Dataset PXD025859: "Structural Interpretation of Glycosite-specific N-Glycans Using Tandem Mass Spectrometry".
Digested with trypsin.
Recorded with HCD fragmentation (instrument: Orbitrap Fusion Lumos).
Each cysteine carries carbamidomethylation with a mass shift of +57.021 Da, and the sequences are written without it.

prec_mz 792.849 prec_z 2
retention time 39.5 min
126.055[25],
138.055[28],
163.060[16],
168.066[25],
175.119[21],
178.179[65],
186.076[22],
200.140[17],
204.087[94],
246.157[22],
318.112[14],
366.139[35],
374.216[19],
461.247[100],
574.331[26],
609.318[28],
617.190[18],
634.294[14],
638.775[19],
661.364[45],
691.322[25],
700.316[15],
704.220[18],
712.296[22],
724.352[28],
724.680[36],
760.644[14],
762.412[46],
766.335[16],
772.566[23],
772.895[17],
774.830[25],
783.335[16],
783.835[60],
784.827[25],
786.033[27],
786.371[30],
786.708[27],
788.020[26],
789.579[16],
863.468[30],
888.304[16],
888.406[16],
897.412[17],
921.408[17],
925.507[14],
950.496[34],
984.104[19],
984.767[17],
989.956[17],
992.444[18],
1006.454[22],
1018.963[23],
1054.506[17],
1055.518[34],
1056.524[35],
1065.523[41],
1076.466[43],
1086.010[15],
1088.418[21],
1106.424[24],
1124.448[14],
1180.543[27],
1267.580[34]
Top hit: EGMSN[Deamidated]N[Deamidated]STTSISQAR (confidence 99%)
PTMs: deamidation on N5 and deamidation on N6
Chemical formula: C60H101N19O29S
Intensity explained: 35%
Bond coverage: 12 of 14
Interpreted peaks: 175.12 y1, 246.16 y2, 374.22 y3, 461.25 y4, 574.33 y5, 661.36 y6, 762.41 y7, 863.47 y8, 950.50 y9, 1065.52 y10, 1180.54 y11, 1267.58 y12, 634.29 y12(2+), 318.11 b3, 1124.45 b11, 617.19 b6-H2O, 704.22 b7-H2O, 1106.42 b11-H2O, 783.84 precursor-H2O(2+)